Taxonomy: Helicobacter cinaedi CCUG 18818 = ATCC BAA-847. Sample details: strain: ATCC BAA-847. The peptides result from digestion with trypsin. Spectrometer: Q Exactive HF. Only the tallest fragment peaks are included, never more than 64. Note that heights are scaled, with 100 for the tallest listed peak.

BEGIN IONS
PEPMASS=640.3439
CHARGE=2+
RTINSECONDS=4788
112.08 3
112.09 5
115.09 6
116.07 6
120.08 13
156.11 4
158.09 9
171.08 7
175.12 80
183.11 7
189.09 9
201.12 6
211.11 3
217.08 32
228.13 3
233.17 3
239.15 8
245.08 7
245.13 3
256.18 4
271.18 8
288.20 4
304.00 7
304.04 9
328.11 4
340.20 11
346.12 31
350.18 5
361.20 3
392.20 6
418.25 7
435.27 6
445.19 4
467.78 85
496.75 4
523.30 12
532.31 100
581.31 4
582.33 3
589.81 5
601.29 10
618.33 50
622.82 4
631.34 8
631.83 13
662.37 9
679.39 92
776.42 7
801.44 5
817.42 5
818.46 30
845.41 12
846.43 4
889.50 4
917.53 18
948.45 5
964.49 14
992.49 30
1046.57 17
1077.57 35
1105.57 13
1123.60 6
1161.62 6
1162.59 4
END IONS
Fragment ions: 175.12 (y1 +R); 288.20 (y2 +I); 435.27 (y3 +F); 582.33 (y4 +F); 679.39 (y5 +P); 340.20 (y5^2); 418.25 (y6^2 +R); 467.78 (y7^2 +V); 532.31 (y8^2 +E); 589.81 (y9^2 +D); 217.08 (b2 +TD); 346.12 (b3 +E); 445.19 (b4 +V); 601.29 (b5 +R); 845.41 (b7 +PF); 992.49 (b8 +F); 496.75 (b8^2); 1105.57 (b9 +I); 158.09 (y1-NH3); 271.18 (y2-NH3); 662.37 (y5-NH3); 818.46 (y6-NH3); 917.53 (y7-NH3); 1046.57 (y8-NH3); 523.30 (y8-H2O^2); 1161.62 (y9-NH3); 581.31 (y9-NH3^2); 328.11 (b3-H2O); 189.09 (a2); 817.42 (a7); 964.49 (a8); 1077.57 (a9); 631.34 (parent-H2O^2); 631.83 (parent-NH3^2); 245.08 (int DE); 245.13 (int PF); 256.18 (int VR); 392.20 (int PFF); 112.09 (immonium R-NH3); 120.08 (immonium F)
Candidates:
#1 TDEVRPFFIR - confident, 99%
Precursor mass error: +0.9 ppm
Matched intensity: 82%
Bonds covered: 9 of 9
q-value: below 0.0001
Observed mass: 1278.673 Da
Stretches of unproven order: none